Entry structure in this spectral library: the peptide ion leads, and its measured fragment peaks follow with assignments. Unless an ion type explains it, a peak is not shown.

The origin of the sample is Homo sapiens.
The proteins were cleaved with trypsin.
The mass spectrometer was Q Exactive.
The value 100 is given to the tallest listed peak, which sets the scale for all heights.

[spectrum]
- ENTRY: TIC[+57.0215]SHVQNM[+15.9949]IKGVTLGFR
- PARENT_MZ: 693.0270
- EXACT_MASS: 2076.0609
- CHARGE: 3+
|mz|height [%]|ion|
|---:|---:|---:|
|101.0709|10|imm. Q|
|110.0713|19|imm. H|
|120.0806|11|imm. F|
|133.0426|17|imm. C(cam)|
|175.1176|7|y_1|
|187.1433|100|a_2|
|215.1380|22|b_2|
|237.1343|13|int(HV)|
|305.1586|10|y_2-17|
|379.2068|7|y_3|
|439.2639|10|y_8^2|
|593.3351|12|y_5|
|626.3426|7|y_11^2|
|671.6895|15|precursor-64^3|
|675.3778|16|y_6-17|
|681.8640|7|y_12-17^2|
|698.3316|7|b_6|
|739.9132|14|y_13^2|
|749.4232|47|y_7|
|776.4344|11|y_14-64^2|
|808.4347|15|y_14^2|
|851.9540|14|y_15^2|
|877.5133|21|y_8|
|899.9680|27|y_16-64^2|
|931.9680|21|y_16^2|
|990.6108|8|y_9|
|1200.5408|8|b_10|
Confidence: firm, 99%